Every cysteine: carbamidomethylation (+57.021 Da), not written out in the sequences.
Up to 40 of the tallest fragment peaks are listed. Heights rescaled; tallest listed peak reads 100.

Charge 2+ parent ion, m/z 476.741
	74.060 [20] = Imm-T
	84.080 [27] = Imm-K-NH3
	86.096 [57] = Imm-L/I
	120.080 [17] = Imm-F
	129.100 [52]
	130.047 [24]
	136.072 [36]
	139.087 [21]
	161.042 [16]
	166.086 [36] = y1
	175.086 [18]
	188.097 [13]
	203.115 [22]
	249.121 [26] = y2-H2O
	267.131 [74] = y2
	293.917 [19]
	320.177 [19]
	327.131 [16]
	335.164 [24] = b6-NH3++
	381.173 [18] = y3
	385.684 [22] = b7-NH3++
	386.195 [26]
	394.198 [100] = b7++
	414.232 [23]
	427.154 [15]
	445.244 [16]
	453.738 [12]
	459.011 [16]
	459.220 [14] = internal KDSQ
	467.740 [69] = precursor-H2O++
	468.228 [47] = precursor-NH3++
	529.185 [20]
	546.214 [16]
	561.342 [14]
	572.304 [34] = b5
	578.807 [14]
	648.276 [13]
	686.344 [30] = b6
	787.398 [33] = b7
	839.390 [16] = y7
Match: LKDSQNTF
Match confidence: 90%
Not ruled out: -
Mods: none
Monoisotopic mass: 951.4662 Da
Backbone bonds with an ion: 4 of 7
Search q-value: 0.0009
Precursor neutral mass: 951.467 Da
Specificity: one end was not made by the enzyme
Order taken from the database: K2-Q5

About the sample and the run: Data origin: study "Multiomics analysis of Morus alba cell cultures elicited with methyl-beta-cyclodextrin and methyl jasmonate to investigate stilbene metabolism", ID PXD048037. Organism: Morus alba. The sample: material: suspension culture cells; extract: total protein, phenol extraction, tryptic digest. Digestion: trypsin. The spectra come from 6550 iFunnel Q-TOF LC/MS, and fragmentation was by CID.